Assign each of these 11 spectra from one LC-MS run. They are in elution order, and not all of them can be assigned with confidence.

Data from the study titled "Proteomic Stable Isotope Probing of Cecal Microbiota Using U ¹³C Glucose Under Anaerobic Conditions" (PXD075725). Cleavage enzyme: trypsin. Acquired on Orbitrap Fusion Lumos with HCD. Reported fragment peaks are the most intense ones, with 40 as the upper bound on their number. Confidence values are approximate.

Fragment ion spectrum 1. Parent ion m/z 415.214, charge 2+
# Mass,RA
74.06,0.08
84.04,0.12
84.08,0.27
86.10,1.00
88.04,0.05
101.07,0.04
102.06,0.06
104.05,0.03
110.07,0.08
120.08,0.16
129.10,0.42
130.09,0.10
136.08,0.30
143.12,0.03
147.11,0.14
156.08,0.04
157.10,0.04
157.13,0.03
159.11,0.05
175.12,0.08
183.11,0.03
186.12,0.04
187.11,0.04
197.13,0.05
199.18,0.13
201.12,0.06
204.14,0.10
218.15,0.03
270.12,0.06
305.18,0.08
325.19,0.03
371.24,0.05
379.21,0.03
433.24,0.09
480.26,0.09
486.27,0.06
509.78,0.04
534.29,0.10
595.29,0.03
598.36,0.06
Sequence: VSYPINH 35%; or something unlisted 65%
Fragment matches: Imm-L/I 86.10; Imm-H 110.07; Imm-Y 136.08; y1 156.08; a2 159.11; b2 187.11; y2 270.12; int(PIN) 325.19; y4 480.26

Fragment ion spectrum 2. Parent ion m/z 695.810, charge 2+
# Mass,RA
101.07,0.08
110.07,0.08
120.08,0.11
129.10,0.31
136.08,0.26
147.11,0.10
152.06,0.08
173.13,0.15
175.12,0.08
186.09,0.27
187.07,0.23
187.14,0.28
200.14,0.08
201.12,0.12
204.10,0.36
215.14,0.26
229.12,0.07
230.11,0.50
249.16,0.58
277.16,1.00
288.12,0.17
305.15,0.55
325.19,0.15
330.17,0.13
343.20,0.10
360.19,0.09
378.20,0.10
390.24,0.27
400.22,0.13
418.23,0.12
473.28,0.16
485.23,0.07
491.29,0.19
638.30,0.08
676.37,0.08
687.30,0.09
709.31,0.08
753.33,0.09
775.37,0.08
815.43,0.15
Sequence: DEGGRHTPFFNN 40%; or something unlisted 60%
Fragment matches: Imm-H 110.07; Imm-F 120.08; y5 638.30; parent-NH3 2+ 687.30; b7 753.33

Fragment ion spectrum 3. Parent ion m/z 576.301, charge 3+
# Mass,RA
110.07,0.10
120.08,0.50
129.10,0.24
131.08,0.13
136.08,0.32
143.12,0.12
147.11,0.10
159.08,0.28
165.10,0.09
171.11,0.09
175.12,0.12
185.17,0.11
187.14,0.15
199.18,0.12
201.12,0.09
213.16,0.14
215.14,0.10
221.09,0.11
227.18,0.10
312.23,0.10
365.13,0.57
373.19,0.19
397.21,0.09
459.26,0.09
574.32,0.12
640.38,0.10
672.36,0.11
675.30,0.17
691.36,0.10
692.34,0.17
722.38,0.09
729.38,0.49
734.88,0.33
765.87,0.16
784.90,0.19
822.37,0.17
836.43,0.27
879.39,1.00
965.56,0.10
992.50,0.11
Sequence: TGVSADETPFKYGVVR at M+1 70%; or something unlisted 30%
Fragment matches: Imm-F 120.08; a2 131.08; Imm-Y 136.08; b2 159.08; y1 175.12; y12 2+ 691.36; y13 2+ 734.88; y8 965.56

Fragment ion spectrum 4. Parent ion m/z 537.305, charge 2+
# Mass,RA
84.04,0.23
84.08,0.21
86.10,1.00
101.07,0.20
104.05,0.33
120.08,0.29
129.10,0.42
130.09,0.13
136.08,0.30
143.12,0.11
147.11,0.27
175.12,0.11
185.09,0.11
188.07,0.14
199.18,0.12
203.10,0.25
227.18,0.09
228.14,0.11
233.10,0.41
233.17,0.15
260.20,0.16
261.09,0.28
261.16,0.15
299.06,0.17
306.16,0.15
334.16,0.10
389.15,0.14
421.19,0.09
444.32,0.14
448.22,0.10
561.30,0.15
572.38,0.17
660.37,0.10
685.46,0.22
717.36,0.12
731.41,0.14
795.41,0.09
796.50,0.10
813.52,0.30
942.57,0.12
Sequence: MEQLQAIIK 99%
PTMs: none | Calculated mass: 1072.5951 Da | Matched intensity: 63%
Fragment matches: Imm-E-H2O 84.04; Imm-K-NH3 84.08; Imm-L/I 86.10; Imm-Q 101.07; Imm-M 104.05; y1-H2O 129.10; y1-NH3 130.09; y1 147.11; int(II-CO) 199.18; int(II) 227.18; a2 233.10; y2 260.20; b2 261.09; b3 389.15; y4 444.32; y5 572.38; y6 685.46; y7-NH3 796.50; y7 813.52; y8 942.57

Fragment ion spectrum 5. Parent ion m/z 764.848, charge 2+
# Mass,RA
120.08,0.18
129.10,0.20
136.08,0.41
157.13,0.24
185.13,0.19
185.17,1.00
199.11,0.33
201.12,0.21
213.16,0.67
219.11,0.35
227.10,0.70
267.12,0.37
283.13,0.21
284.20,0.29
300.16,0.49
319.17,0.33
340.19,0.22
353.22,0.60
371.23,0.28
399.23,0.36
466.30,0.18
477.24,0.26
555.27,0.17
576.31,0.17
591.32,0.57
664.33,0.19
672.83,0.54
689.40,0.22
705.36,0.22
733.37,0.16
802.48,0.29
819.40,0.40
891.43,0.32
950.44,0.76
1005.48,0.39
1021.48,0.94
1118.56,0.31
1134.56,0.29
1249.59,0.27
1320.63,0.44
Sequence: YMTTTYNVGVGHW 60%; or something unlisted 40%
Fragment matches: Imm-Y 136.08; a2 267.12; y5 555.27

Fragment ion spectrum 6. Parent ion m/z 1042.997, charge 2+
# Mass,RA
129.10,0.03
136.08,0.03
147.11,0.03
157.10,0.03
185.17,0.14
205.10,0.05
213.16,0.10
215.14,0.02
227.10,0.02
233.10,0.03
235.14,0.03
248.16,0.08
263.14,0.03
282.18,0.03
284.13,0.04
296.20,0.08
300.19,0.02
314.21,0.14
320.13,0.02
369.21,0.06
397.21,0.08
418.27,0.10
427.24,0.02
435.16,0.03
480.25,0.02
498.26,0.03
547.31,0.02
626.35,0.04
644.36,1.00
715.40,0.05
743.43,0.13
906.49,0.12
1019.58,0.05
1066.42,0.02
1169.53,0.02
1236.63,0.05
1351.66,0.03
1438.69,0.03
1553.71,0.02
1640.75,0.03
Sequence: none found

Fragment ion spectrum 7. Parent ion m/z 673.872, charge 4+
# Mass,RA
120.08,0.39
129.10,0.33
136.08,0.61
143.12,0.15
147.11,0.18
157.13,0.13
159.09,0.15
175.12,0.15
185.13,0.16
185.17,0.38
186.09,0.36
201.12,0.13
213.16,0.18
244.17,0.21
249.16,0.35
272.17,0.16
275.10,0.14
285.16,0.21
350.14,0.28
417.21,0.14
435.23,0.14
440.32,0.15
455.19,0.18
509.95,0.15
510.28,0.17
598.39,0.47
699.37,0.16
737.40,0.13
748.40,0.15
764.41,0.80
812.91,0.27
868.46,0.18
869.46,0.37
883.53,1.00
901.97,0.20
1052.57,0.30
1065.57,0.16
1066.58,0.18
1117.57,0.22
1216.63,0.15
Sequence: KVVISAPAGNDLPTIVFNTNHE[Methyl]TLK 35%; or something unlisted 65%
Fragment matches: Imm-F 120.08; y1-H2O 129.10; y1 147.11; b4 440.32; int(PAGND) 455.19; y13 3+ 509.95; y13 3+ iso1 510.28; b6 598.39; y6-H2O 737.40; y13 2+ 764.41; b11 1052.57; y9 1117.57; y10 1216.63

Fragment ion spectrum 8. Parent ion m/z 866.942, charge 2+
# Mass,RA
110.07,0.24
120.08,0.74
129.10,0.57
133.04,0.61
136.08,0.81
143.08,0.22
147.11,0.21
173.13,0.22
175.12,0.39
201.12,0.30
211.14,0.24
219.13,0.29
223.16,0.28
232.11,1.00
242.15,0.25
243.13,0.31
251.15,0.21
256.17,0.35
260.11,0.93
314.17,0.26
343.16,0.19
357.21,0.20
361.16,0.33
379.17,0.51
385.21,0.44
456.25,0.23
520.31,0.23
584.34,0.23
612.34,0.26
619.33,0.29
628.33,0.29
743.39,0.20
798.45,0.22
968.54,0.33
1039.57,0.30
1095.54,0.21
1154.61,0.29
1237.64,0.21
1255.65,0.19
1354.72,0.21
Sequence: AALEAGVDKLADTVC[Carbamidomethyl]VT 99%
PTMs: carbamidomethylation on C15 | Calculated mass: 1731.8713 Da | Matched intensity: 47%
Fragment matches: Imm-C(cam) 133.04; b2 143.08; y2-H2O 201.12; y2 219.13; b3 256.17; int(ALE) 314.17; int(AGVD) 343.16; a4 357.21; y3-H2O 361.16; y3 379.17; b4 385.21; b5 456.25; a7 584.34; b7 612.34; b13-H2O 2+ 619.33; b13 2+ 628.33; b10 968.54; b11 1039.57; b12 1154.61; b13-H2O 1237.64; b13 1255.65; b14 1354.72

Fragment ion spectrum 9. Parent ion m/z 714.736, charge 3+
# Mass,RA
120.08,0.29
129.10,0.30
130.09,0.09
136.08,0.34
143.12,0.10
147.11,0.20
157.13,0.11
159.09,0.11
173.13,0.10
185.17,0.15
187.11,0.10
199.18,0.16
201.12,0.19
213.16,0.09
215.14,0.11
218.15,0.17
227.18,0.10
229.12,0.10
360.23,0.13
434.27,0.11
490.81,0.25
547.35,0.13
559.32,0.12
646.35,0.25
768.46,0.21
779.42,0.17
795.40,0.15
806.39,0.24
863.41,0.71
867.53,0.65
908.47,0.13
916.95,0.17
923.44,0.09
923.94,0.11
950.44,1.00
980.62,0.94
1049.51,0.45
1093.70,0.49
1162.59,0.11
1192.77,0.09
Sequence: no peptide assigned

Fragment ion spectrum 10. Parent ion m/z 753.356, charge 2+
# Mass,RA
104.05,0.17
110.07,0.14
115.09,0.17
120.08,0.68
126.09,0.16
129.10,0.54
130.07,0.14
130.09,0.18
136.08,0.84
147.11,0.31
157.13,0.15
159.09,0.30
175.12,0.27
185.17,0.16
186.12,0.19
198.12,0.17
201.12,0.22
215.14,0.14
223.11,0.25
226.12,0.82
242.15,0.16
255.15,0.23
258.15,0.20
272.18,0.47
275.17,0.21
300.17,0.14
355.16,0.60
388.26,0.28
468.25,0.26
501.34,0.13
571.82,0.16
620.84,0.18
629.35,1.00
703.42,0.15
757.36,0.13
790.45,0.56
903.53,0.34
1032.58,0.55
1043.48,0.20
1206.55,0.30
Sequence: WLYSDQDIFYR 40%; or something unlisted 60%
Fragment matches: Imm-F 120.08; Imm-Y 136.08; Imm-W 159.09; y1 175.12; a2 272.18; b2 300.17; y8 1043.48; y9 1206.55

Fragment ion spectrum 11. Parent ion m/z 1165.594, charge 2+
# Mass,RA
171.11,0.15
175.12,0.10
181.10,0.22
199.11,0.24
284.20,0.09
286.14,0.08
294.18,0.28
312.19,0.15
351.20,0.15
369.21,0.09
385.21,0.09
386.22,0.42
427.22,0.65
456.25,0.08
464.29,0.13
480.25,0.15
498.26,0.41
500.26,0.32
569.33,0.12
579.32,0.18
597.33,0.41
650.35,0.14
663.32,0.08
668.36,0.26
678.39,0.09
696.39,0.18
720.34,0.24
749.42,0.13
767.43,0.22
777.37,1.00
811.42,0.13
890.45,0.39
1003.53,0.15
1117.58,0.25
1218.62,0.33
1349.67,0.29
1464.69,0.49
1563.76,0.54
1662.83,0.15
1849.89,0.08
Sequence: VAPTIDAVVDMTNLIGGYNPNR 99%
PTMs: none | Calculated mass: 2329.1736 Da | Matched intensity: 93%
Fragment matches: b2 171.11; y1 175.12; int(PT-H2O) 181.10; int(PT) 199.11; int(LIG) 284.20; int(DAV) 286.14; int(PTI-H2O) 294.18; int(PTI) 312.19; b4-H2O 351.20; b4 369.21; int(DAVV) 385.21; y3 386.22; int(PTID) 427.22; b5-H2O 464.29; int(PTIDA) 498.26; y4 500.26; a6 569.33; b6-H2O 579.32; b6 597.33; b7-H2O 650.35; y5 663.32; b7 668.36; y6 720.34; b8-H2O 749.42; b8 767.43; y7 777.37; y8 890.45; y9 1003.53; y10 1117.58; y11 1218.62; y12 1349.67; y13 1464.69; y14 1563.76; y15 1662.83